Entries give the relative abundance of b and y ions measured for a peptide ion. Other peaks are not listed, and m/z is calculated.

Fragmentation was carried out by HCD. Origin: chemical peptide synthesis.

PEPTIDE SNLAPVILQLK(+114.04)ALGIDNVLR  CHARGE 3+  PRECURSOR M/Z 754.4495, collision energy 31
175.119	90	y1
202.082	999	b2
288.203	30	y2
315.166	809	b3
386.203	190	b4
501.314	150	y4
616.341	150	y5
727.428	40	y12^2
729.425	80	y6
783.970	110	y13^2
786.447	669	y7
840.512	70	y14^2
899.531	300	y8
938.573	509	y16^2
970.568	440	y9
974.091	180	y17^2
1212.706	340	y10
1325.790	280	y11
1453.849	250	y12
1566.933	70	y13
1680.017	40	y14

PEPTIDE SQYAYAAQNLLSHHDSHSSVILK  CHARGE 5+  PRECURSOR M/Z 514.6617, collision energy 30
147.113	835	y1
216.098	982	b2
260.197	639	y2
373.281	65	y3
379.161	704	b3
435.756	508	y8^2
449.565	82	y12^3
450.198	868	b4
487.260	115	y13^3
524.955	344	y14^3
559.381	98	y5
561.799	672	y10^2
562.969	459	y15^3
605.655	82	y16^3
613.262	688	b5
629.334	459	y17^3
630.328	442	y11^2
646.413	328	y6
653.013	229	y18^3
673.844	966	y12^2
684.299	639	b6
707.368	262	y19^3
730.386	999	y13^2
783.472	98	y7
786.928	328	y14^2
843.950	426	y15^2
870.504	98	y8
943.498	180	y17^2
985.531	279	y9
1122.590	229	y10

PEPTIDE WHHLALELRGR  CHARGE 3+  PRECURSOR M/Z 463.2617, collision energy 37
175.119	300	y1
232.140	130	y2
251.166	470	y4^2
324.146	569	b2
372.230	60	y6^2
407.748	310	y7^2
461.204	80	b3
464.290	789	y8^2
501.326	90	y4
532.820	999	y9^2
601.349	100	y10^2
630.368	50	y5
743.452	80	y6
814.489	230	y7
927.573	100	y8

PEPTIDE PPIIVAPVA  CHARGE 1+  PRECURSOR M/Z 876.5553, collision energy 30
189.123	30	y2
286.176	110	y3
308.197	360	b3
357.213	50	y4
421.281	769	b4
520.349	639	b5
591.386	999	b6
688.439	50	b7
787.508	70	b8

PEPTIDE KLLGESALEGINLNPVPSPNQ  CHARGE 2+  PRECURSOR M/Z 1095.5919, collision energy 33
147.076	50	y1
261.119	90	y2
355.270	10	b3
358.172	999	y3
445.204	120	y4
541.334	20	b5
542.257	789	y5
613.343	10	b12^2
628.366	10	b6
641.325	30	y6
699.404	30	b7
738.378	100	y7
812.488	40	b8
852.421	20	y8
941.530	50	b9
998.552	30	b10
1111.636	60	b11
1225.679	30	b12
1338.763	30	b13
1452.806	30	b14

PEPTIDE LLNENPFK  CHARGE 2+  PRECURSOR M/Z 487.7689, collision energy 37
147.113	160	y1
227.175	130	b2
294.181	180	y2
391.234	999	y3
505.277	230	y4
634.320	110	y5
748.362	539	y6
861.446	210	y7

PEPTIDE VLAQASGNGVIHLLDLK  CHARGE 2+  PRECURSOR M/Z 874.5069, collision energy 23
260.197	999	y2
768.431	999	y15^2
1265.721	500	y12
1488.817	500	b15

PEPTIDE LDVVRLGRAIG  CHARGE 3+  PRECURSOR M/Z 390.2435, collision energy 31
229.118	30	b2
371.738	20	y7^2
421.272	80	y8^2
470.806	470	y9^2
473.283	20	y5
490.804	10	b9^2
528.320	999	y10^2
586.367	40	y6

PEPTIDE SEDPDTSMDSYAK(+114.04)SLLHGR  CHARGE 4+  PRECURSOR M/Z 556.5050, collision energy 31
175.119	130	y1
217.082	919	b2
232.140	310	y2
332.109	430	b3
341.703	70	y6^2
369.199	450	y3
386.884	60	y9^3
429.162	100	b4
462.772	270	y7^2
482.283	400	y4
498.291	490	y8^2
579.823	270	y9^2
595.367	190	y5
623.339	719	y10^2
631.304	629	y16^3
645.236	110	b6
680.852	999	y11^2
682.399	549	y6
732.268	220	b7
746.372	430	y12^2
789.888	639	y13^2
840.412	480	y14^2
897.926	410	y15^2
924.537	120	y7
995.574	120	y8

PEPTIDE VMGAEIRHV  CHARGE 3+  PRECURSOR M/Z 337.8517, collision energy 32
118.086	110	y1
231.116	40	b2
255.145	350	y2
262.669	80	y4^2
327.190	80	y5^2
362.709	110	y6^2
391.219	180	y7^2
411.246	250	y3
524.330	759	y4
653.373	659	y5
724.410	230	y6
781.432	999	y7